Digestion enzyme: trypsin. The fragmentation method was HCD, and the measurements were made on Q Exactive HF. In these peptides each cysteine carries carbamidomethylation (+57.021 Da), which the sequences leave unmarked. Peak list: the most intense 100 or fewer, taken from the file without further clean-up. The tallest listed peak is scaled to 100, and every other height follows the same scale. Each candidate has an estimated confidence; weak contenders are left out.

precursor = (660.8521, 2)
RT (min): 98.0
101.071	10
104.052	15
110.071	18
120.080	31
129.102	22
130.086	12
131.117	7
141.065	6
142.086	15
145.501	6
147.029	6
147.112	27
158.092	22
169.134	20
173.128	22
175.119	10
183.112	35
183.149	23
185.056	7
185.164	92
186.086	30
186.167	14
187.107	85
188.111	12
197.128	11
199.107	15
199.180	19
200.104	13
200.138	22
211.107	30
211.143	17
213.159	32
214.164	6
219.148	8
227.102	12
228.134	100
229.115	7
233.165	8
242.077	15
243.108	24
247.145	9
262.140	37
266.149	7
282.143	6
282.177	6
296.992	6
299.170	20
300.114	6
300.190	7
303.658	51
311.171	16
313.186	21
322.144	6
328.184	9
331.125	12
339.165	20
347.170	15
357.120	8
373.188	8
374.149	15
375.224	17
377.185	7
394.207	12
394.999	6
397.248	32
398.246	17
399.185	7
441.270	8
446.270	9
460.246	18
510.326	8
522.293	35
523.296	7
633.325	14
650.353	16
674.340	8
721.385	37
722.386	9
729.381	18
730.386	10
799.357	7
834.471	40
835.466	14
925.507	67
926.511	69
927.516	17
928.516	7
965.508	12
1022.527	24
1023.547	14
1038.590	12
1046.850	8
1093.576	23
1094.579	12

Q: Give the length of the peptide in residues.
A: It contains 12 residues.

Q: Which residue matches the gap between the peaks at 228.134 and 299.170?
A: gap=71.036; residue=alanine (A); residue mass=71.037

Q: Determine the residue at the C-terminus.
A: K, that is, lysine.

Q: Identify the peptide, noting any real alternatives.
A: INAGMLAQFIDK
Certainty: 99%

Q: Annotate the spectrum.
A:
147.11: y1 +K
262.14: y2 +D
375.22: y3 +I
522.29: y4 +F
650.35: y5 +Q
721.39: y6 +A
834.47: y7 +L
965.51: y8 +M
1022.53: y9 +G
1093.58: y10 +A
228.13: b2 +IN
299.17: b3 +A
129.10: y1-H2O
130.09: y1-NH3
633.33: y5-NH3
211.11: b2-NH3
282.14: b3-NH3
339.17: b4-NH3
200.14: a2
243.11: internal NAG
313.19: internal LAQ
347.17: internal AQF
373.19: internal AGML
374.15: internal NAGM
101.07: immonium Q
104.05: immonium M
120.08: immonium F
523.30: y4+i
722.39: y6+i
1094.58: y10+i